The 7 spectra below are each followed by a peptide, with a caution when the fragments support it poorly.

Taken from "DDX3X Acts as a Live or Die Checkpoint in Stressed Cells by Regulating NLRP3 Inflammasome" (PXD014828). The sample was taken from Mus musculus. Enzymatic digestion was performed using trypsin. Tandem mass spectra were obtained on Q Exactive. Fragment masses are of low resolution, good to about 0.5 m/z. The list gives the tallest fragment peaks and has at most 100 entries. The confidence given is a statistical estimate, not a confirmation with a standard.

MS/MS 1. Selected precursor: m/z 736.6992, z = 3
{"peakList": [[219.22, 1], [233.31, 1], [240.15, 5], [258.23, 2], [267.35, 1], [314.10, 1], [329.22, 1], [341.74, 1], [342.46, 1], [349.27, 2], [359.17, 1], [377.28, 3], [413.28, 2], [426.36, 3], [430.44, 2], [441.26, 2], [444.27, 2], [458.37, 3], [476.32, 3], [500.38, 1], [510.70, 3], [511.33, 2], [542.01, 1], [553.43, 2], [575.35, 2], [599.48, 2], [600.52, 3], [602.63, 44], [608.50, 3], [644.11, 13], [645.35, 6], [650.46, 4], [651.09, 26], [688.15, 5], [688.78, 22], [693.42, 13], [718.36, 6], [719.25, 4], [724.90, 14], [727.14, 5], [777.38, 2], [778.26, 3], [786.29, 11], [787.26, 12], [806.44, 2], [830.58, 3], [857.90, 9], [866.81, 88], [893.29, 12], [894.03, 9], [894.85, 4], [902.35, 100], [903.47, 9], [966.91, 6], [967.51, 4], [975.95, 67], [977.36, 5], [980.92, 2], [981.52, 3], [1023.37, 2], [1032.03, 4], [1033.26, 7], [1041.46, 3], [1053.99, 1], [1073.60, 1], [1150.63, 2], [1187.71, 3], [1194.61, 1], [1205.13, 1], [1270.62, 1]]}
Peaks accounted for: {"y3": 349.27, "y5": 599.48, "y7++": 426.36, "y9++": 511.33, "y10": 1150.63, "y11++": 644.11, "y14++": 787.26, "y15++": 866.81, "y16++": 902.35, "y17++": 975.95, "y17+++": 651.09, "y18+++": 688.78, "b5": 476.32, "b11": 1187.71, "b18++": 980.92, "y15-H2O++": 857.90, "b3-H2O": 240.15, "b5-H2O": 458.37, "y16-H2O++ or a9": 893.29}
Assignment: GSLFAC[Carbamidomethyl]SVVHEGLHN[Deamidated]HLTTK (probable)
Mods: carbamidomethylation on C6 and deamidation on N15 | Calculated mass: 2207.0793 Da | Precursor error: -1.6 ppm | Bond coverage: 12 of 19 | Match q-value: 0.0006

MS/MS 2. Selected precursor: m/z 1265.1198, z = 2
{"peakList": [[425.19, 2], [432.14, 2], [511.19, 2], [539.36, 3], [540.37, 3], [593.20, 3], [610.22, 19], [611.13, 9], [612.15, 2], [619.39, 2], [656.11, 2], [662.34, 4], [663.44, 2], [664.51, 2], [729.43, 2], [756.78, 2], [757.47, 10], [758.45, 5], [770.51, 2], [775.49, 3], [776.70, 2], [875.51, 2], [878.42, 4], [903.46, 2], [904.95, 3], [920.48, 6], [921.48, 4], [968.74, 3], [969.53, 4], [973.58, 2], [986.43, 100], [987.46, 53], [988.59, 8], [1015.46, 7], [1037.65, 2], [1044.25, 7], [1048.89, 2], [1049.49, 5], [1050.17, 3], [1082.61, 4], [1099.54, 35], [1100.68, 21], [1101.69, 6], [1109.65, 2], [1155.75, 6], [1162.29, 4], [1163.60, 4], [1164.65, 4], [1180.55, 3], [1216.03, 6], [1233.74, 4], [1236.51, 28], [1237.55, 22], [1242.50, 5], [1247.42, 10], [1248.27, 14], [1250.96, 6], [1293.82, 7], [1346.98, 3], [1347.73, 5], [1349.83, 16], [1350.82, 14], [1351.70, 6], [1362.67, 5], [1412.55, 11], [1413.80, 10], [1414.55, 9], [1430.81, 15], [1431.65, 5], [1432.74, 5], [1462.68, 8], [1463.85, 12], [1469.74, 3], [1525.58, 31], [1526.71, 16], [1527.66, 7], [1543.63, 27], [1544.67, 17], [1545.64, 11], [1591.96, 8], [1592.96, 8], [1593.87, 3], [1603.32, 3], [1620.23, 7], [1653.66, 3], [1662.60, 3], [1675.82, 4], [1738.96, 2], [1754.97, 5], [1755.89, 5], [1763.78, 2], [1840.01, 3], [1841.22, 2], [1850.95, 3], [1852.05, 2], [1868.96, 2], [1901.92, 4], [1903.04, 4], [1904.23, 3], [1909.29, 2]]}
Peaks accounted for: {"y3": 432.14, "y5": 662.34, "y8": 986.43, "y9": 1099.54, "y10": 1236.51, "y11": 1349.83, "y12": 1462.68, "y15": 1901.92, "b9": 1180.55, "b11": 1430.81, "b12": 1543.63, "b3-H2O": 425.19, "b5-H2O": 610.22, "b7-H2O": 920.48, "b11-H2O": 1412.55, "b12-H2O": 1525.58, "b15-NH3": 1850.95, "b6-H2O or y6-H2O": 757.47, "y8 isotope": 987.46, "y9 isotope": 1100.68, "y10 isotope": 1237.55, "y11 isotope": 1350.82, "b11 isotope": 1431.65, "b12 isotope": 1544.67, "b15-NH3 isotope": 1852.05, "y15 isotope": 1903.04}
Assignment: E[Carbamidomethyl]QQNAFYEILHLPNLTEEQR (uncertain); else [Carbamidomethyl]-EQQNAFYEILHLPNLTEEQR (outside chance)
Positional isomers that this scan does not fully resolve.

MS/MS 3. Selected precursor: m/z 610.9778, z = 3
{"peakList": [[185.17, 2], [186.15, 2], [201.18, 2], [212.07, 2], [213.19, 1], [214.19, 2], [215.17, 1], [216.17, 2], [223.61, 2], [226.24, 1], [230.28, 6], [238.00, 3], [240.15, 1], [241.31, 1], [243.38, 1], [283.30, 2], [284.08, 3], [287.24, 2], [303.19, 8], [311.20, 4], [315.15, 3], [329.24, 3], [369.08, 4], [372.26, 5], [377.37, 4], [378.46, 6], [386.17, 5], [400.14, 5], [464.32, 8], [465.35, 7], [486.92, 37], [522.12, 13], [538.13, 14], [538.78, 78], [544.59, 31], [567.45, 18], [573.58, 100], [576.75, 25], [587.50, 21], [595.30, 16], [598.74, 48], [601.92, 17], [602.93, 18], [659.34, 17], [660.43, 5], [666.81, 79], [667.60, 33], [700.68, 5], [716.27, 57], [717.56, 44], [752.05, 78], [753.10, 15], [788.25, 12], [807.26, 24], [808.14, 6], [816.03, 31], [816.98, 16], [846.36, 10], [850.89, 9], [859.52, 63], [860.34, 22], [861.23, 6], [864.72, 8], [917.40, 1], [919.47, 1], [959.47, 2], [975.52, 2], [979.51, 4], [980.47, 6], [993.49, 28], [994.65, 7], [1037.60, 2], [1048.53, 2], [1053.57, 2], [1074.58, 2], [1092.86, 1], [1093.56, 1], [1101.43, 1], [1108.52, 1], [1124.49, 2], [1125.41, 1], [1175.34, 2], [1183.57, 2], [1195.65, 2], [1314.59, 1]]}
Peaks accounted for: {"y3": 303.19, "y6": 659.34, "y7": 788.25, "y9": 1053.57, "y10": 1124.49, "y11": 1195.65, "y11++": 598.74, "y12++": 666.81, "y13++": 716.27, "y14++": 752.05, "y15++": 816.03, "y15+++": 544.59, "y16+++": 573.58, "b2": 201.18, "b3": 329.24, "b4": 400.14, "b9++": 486.92, "b10++": 522.12, "b13++": 700.68, "y16-H2O+++": 567.45, "b3-H2O": 311.20, "a4": 372.26, "y15-H2O++ or y15-NH3++": 807.26, "y16-NH3++ or y16-H2O++": 850.89, "y8 or y16++": 859.52, "y6 isotope": 660.43, "y10 isotope": 1125.41}
Assignment: ISQAVHAAH[Carbamidomethyl]AEINEAGR (probable)
Mods: carbamidomethylation on H9 | Calculated mass: 1829.9133 Da | Precursor error: -0.9 ppm | Bond coverage: 13 of 16 | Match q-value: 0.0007 | Taxon: Gallus gallus

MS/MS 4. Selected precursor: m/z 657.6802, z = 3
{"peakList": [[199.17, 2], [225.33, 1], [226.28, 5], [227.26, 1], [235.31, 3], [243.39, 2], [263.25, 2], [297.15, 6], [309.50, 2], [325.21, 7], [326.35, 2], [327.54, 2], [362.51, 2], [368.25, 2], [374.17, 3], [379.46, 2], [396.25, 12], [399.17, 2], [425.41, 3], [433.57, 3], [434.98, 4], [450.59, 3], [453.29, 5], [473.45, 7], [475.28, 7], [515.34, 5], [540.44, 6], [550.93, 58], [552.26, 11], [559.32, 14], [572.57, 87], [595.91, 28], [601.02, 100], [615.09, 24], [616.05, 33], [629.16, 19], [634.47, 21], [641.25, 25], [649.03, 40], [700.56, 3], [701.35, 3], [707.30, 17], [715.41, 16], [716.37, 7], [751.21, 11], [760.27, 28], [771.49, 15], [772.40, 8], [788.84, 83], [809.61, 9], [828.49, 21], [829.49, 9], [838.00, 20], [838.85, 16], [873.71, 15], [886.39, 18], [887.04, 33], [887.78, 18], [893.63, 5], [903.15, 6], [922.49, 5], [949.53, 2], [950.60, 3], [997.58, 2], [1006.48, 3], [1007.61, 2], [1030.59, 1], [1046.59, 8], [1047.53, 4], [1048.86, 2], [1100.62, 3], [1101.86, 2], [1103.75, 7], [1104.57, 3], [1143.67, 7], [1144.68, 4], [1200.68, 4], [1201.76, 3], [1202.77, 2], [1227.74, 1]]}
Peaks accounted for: {"y8": 949.53, "y8++": 475.28, "y9": 1046.59, "y10": 1143.67, "y10++": 572.57, "y11++": 629.16, "y13++": 760.27, "y14++": 809.61, "y15++": 873.71, "y16+++": 615.09, "b2": 226.28, "b4": 453.29, "b5": 616.05, "b6": 715.41, "b7": 828.49, "b11++": 595.91, "y5-H2O": 634.47, "b6 isotope": 716.37, "b7 isotope": 829.49, "y9 isotope": 1047.53, "y10 isotope": 1144.68}
Assignment: [Carbamidomethyl]-APQVYVLPPPAEEM[Oxidation]TKK (uncertain)

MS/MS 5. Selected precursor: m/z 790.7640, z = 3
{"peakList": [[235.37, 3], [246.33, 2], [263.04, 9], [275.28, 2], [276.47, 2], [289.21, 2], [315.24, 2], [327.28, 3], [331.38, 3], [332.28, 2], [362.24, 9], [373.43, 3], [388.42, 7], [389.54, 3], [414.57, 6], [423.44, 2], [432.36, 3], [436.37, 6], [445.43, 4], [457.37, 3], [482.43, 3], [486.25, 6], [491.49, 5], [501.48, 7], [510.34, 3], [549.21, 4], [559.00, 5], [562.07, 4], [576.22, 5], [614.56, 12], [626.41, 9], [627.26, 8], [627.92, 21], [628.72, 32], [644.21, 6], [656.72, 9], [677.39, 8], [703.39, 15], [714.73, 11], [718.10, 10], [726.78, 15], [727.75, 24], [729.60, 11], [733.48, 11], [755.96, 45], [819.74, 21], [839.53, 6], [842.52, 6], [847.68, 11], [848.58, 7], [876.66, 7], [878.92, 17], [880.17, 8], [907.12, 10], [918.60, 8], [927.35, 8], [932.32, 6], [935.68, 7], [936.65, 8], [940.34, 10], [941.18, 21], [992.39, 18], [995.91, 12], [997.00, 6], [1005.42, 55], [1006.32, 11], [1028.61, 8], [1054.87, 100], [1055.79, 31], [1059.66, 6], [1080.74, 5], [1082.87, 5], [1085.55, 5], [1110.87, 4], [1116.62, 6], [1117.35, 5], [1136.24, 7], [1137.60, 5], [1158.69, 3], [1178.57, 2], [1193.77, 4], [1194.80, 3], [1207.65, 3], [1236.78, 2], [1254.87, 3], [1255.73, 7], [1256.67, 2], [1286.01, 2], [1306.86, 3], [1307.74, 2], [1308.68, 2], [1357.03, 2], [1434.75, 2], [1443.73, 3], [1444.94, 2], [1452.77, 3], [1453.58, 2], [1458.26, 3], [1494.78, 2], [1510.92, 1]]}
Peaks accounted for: {"y2": 275.28, "y3": 388.42, "y4": 501.48, "y5": 614.56, "y9": 1028.61, "y11": 1254.87, "y11++": 627.92, "y13": 1452.77, "y13++": 726.78, "y15++": 847.68, "y16++": 940.34, "y17++": 1005.42, "y18++": 1054.87, "y18+++": 703.39, "y19++": 1136.24, "b2": 263.04, "b3": 362.24, "b5": 677.39, "b7": 918.60, "b9": 1116.62, "b15++": 878.92, "b16++": 935.68, "b17++": 992.39, "y13-H2O++": 718.10, "y13 isotope": 1453.58}
Assignment: VYVEE[Carbamidomethyl]LKPTPEGDLEILLQK (uncertain); else VYVEELK[Carbamidomethyl]PTPEGDLEILLQK (outside chance)
Positional isomers that this scan does not fully resolve.

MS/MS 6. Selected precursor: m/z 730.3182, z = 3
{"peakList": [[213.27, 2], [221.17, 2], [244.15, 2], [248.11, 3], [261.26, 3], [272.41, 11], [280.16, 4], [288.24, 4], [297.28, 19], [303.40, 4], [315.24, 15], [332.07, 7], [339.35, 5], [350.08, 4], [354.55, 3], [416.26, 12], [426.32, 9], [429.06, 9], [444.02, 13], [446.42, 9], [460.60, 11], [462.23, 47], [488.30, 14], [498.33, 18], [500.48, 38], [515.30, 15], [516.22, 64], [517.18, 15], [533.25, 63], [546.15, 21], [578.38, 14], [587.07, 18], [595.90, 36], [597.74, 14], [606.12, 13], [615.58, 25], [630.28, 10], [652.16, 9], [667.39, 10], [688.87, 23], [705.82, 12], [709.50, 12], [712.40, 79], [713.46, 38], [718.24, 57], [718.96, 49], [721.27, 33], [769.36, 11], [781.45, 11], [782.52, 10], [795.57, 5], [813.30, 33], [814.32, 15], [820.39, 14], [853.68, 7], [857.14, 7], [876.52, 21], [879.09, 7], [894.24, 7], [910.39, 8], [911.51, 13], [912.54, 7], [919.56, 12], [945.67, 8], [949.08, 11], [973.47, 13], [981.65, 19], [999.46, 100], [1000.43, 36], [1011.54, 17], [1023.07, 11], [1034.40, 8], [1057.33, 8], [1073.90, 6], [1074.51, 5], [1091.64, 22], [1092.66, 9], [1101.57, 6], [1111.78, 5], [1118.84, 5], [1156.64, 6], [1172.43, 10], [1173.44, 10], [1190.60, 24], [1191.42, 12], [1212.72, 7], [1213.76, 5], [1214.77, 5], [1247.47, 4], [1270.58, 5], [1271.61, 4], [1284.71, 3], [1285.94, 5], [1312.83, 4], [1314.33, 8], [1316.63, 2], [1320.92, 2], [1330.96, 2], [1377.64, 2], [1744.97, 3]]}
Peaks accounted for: {"y2": 248.11, "y6": 712.40, "y7": 813.30, "y8": 999.46, "y8++": 500.48, "y10++": 578.38, "y11": 1270.58, "b7": 820.39, "b8": 919.56, "b9": 1034.40, "b10": 1091.64, "b10++": 546.15, "b11": 1190.60, "b11++": 595.90, "b12++": 688.87, "y4-H2O": 416.26, "y7-H2O": 795.57, "y8-H2O": 981.65, "y16-H2O++": 876.52, "b4-H2O": 516.22, "b10-NH3": 1074.51, "b11-H2O++": 587.07, "b4-H2O isotope": 517.18, "y6 isotope": 713.46, "y7 isotope": 814.32, "y8 isotope": 1000.43, "b10 isotope": 1092.66, "b11 isotope": 1191.42, "y11 isotope": 1271.61}
Assignment: [Carbamidomethyl]-QYANDNGVDGVWTYDDATK (favoured)

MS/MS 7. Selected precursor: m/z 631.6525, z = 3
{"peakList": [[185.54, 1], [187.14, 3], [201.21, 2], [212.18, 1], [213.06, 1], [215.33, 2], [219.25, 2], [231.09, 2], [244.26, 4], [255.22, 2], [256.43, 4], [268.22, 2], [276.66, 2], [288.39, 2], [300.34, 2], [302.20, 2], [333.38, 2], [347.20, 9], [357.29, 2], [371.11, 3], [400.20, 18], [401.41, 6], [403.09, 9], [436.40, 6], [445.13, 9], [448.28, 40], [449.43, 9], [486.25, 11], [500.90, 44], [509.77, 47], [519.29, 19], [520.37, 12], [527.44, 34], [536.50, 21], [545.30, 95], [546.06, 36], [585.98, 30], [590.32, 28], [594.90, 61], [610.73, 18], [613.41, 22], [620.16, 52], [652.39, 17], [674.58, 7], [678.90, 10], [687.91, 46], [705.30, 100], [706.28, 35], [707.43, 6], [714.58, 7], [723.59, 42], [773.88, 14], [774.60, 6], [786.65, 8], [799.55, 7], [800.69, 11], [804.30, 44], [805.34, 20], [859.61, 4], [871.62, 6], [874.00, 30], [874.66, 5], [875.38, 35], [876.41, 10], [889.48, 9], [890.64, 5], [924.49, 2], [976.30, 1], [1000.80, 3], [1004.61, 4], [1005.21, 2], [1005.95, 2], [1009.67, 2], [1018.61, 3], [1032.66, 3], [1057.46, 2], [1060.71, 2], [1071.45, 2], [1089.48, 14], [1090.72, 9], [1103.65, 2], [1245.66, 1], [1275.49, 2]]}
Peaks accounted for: {"y3": 347.20, "y4": 448.28, "y5": 519.29, "y6": 590.32, "y7": 705.30, "y8": 804.30, "y9": 875.38, "y10": 1004.61, "b3": 400.20, "b8": 889.48, "b8++": 445.13, "b9": 1018.61, "b9++": 509.77, "b10": 1089.48, "b10++": 545.30, "b11++": 594.90, "b12++": 652.39, "b13++": 687.91, "b14++": 723.59, "b15++": 773.88, "b17++": 874.00, "b9-H2O++": 500.90, "b10-H2O++": 536.50, "b13-H2O++": 678.90, "a2": 244.26, "b11-H2O++ or b5": 585.98, "b16-H2O++ or b16-NH3++": 800.69, "y4 isotope": 449.43, "y7 isotope": 706.28, "y8 isotope": 805.34, "y9 isotope": 876.41, "b8 isotope": 890.64}
Assignment: [Carbamidomethyl]-TLKGETTTEAVDAATAEK (uncertain); else TLKGE[Carbamidomethyl]TTTEAVDAATAEK (outside chance); else TLK[Carbamidomethyl]GETTTEAVDAATAEK (outside chance)
Positional isomers that this scan does not fully resolve.